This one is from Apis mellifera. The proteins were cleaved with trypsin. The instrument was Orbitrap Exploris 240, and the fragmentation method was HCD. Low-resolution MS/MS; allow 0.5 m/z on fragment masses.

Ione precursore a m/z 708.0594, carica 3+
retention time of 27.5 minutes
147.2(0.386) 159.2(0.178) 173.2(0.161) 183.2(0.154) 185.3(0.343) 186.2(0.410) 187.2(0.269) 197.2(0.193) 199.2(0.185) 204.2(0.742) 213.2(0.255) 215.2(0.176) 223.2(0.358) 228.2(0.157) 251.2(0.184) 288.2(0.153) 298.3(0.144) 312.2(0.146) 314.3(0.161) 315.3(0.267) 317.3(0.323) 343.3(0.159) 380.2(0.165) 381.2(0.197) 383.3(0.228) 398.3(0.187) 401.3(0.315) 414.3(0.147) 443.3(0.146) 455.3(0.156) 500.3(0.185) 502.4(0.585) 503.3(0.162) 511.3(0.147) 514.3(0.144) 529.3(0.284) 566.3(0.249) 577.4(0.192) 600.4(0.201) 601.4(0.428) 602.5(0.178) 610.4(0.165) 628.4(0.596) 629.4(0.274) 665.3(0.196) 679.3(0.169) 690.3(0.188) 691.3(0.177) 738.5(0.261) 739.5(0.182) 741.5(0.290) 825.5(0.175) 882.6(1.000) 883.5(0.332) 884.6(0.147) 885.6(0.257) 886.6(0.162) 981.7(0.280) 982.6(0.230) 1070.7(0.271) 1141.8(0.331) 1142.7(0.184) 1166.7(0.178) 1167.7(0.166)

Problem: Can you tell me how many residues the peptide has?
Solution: Number of residues: 23.

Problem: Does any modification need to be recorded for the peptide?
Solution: No modification to report.

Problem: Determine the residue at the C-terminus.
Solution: K, that is, lysine.

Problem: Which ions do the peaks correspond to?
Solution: y1 = 147.2 | y3++ = 159.2 | b2 = 186.2 | y2 = 204.2 | y4++ = 223.2 | b3-NH3 = 298.3 | b3 = 315.3 | y3 = 317.3 | b4-H2O = 398.3 | b9++ = 443.3 | y5 = 502.4 | y5 13C = 503.3 | b5-H2O = 511.3 | b5 = 529.3 | a6 = 600.4 | y6 = 601.4 | y6 13C = 602.5 | b6-H2O or y14-H2O++ = 610.4 | b6 = 628.4 | b6 13C = 629.4 | y7 = 738.5 | b7 = 741.5 | y8 = 825.5 | y9 = 882.6 | y9 13C = 883.5 | b9 = 885.6 | b9 13C = 886.6 | y10 = 981.7 | b12 = 1070.7 | b13 = 1141.8 | b13 13C = 1142.7 | y13 = 1166.7 | y13 13C = 1167.7

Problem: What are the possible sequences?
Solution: KGETLVISGAGGAVGSHVGQIGK
Confidence in the match: 0.99

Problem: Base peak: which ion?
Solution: You are looking at y9 at m/z 882.6, which corresponds to the last 9 residues (GSHVGQIGK), charge 1+.

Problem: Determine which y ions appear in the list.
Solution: y1, y2, y3, y4, y5, y6, y7, y8, y9, y10 and y13.